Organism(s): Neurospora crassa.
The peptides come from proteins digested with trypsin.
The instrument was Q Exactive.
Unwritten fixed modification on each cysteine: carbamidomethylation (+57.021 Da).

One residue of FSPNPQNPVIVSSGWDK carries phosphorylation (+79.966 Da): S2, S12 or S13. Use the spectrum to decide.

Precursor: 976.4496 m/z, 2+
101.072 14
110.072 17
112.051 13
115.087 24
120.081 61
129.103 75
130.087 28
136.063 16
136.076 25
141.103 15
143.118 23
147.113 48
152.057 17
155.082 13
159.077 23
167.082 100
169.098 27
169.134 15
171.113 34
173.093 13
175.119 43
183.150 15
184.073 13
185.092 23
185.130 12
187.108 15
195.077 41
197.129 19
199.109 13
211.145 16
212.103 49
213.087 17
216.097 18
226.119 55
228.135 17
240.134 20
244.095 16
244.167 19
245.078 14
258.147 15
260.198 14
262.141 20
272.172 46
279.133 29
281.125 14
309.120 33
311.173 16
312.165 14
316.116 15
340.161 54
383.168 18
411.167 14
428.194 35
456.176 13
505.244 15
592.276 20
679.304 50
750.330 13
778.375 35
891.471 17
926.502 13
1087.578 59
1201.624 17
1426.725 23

A modification at S2 accounts for y6 at 679.304, y7 at 778.375 and y10 at 1087.578, whereas one at S12 does not. Modification at S2 explains y6 at 679.304, y7 at 778.375 and y10 at 1087.578; modification at S13 does not. Position of the modification: S2. Written out: FS[+79.9663]PNPQNPVIVSSGWDK.

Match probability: 99%
Peak labels: immonium Q = 101.072, immonium F = 120.081, y1-18 = 129.103, y1-17 = 130.087, y1 = 147.113, y2 = 262.141, internal NPV = 311.173, internal NPQ = 340.161, b4-98 = 428.194, y4 = 505.244, y5 = 592.276, y6 = 679.304, y7 = 778.375, y8 = 891.471, y10 = 1087.578, y11 = 1201.624, y13 = 1426.725